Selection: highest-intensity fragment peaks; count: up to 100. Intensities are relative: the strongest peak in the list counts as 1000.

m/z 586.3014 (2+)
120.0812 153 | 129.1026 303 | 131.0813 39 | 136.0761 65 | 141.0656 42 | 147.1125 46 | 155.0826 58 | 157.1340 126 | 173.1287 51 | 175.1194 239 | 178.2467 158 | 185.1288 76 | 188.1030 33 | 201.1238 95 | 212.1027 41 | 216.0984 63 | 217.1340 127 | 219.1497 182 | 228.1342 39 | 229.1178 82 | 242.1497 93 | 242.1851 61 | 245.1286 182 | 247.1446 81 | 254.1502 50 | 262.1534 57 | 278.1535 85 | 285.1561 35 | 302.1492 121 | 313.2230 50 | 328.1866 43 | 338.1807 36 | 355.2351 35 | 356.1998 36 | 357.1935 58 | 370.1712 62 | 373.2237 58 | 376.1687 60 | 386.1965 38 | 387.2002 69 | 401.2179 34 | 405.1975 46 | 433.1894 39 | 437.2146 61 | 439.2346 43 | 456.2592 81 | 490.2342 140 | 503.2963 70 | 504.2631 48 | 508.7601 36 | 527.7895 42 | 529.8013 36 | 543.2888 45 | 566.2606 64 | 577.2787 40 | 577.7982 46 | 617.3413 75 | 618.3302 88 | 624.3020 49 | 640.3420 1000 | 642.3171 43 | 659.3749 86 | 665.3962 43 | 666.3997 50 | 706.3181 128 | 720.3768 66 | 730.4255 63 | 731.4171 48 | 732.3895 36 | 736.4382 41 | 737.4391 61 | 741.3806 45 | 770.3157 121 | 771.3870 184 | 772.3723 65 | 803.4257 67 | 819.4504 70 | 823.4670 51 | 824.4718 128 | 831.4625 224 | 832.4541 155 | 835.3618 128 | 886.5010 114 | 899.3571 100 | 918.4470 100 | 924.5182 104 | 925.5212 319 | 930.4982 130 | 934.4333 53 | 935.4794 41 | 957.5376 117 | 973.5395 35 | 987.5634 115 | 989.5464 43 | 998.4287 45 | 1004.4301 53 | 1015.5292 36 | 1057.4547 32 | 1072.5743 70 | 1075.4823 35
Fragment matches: 175.1194 y1; 387.2002 y3; 543.2888 y5; 640.3420 y6; 771.3870 y7; 386.1965 y7²⁺; 918.4470 y8; 254.1502 b3; 401.2179 b4; 370.1712 y3-NH3; 129.1026 a2; 373.2237 a4; 302.1492 internal GPF; 376.1687 internal PFM; 433.1894 internal GPFM; 120.0812 immonium F
Proposed peptide: VGPFMPGVPDR - 99%
Monoisotopic mass: 1170.5856 Da; Error: +2.3 ppm; Intensity explained: 29%; Cleavages seen: 6 of 10; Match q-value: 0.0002; Precursor neutral mass: 1170.588 Da; Order not fixed by the main ion series: V1-P3, G7-V8, P9-D10

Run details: Derived from Moorella thermoacetica ATCC 39073. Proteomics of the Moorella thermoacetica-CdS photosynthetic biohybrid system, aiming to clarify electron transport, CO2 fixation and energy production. enzyme=trypsin. The mass spectrometer used was Orbitrap Fusion Lumos, with HCD as the fragmentation method.